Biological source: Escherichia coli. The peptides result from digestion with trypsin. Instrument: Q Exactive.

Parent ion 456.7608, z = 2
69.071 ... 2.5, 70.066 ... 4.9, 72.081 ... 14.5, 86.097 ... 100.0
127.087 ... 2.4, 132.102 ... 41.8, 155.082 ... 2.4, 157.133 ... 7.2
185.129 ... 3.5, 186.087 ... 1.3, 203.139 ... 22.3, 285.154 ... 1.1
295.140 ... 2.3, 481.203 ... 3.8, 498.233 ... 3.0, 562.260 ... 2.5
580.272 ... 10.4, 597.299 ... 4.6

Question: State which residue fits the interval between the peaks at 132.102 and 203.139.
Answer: That is a gap of 71.037, so it matches alanine (A) (residue mass 71.037).

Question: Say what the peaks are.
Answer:
imm(P) 70.066
imm(V) 72.081
imm(L/I) 86.097
a2+ 127.087
y1+ 132.102
b2+ 155.082
y2-H2O+ 185.129
int. AN 186.087
y2+ 203.139
int. ANV 285.154
b4-H2O+ 295.140
b6-NH3+ 481.203
b6+ 498.233
b7-NH3+ 580.272
b7+ 597.299

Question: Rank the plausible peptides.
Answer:
- GPSAANVIAL, 0.99